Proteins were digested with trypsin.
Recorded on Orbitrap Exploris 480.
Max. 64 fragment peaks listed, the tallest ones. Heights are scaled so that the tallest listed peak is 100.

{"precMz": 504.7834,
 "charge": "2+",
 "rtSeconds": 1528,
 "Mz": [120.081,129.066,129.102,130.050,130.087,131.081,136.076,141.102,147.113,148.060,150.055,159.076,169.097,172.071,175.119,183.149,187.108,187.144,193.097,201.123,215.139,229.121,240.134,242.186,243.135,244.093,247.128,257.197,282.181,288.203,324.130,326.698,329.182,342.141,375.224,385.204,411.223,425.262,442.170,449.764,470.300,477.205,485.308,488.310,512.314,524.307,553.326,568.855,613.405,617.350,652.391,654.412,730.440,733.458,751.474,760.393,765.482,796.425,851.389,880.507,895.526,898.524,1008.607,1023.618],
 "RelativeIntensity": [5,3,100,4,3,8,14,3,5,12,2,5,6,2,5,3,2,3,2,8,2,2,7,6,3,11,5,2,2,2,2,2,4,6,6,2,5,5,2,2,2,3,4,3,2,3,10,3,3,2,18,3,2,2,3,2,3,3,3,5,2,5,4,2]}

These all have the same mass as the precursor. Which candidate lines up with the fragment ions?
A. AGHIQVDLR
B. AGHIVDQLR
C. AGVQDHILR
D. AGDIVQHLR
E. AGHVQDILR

D - AGDIVQHLR. Totals of matched b and y ions: 4 for A, 4 for B, 4 for C, 10 for D and 5 for E.

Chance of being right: 99%
Fragment ions:
m/z 652.391: y5
m/z 244.093: b3
m/z 553.326: y4
m/z 175.119: y1
m/z 425.262: y3
m/z 880.507: y7
m/z 129.066: b2
m/z 765.482: y6
m/z 288.203: y2
m/z 326.698: y5^2+